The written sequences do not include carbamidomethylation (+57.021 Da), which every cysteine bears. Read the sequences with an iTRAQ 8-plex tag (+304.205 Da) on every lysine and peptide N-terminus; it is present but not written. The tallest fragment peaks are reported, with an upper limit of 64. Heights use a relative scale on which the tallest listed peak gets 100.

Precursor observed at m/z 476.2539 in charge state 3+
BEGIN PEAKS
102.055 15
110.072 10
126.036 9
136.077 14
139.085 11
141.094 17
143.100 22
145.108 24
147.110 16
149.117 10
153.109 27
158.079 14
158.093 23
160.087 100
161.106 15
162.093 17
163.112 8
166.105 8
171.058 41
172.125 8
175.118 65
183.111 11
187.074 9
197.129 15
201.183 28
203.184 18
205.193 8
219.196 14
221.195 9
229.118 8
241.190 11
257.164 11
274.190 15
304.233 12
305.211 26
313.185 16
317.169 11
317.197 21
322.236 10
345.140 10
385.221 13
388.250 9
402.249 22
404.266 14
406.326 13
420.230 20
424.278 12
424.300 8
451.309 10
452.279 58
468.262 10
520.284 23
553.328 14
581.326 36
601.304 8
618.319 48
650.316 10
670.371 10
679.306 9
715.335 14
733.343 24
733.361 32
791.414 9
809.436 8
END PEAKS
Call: FELDSEQVR [confident]
Mods: only the fixed ones | Elemental formula: C55[13C]7H99N16[15N]O21 | Error: -0.6 ppm | Bonds covered: 7 of 8 | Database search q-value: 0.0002 | Protein's organism: Mus musculus
Labelled peaks:
y1	175.118
y2	274.190
y3	402.249
y5	618.319
y6	733.343
b1	452.279
b2	581.326
b4	809.436
y1-NH3	158.093
y2-NH3	257.164
y3-NH3	385.221
y5-NH3	601.304
y6-H2O	715.335
b4-H2O	791.414
a1	424.278
a2	553.328
int. SEQ	345.140
imm(E)	102.055
cleaved tag	305.211

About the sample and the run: The material is from Mus musculus. Digested with trypsin. Analysis was carried out on TripleTOF 5600.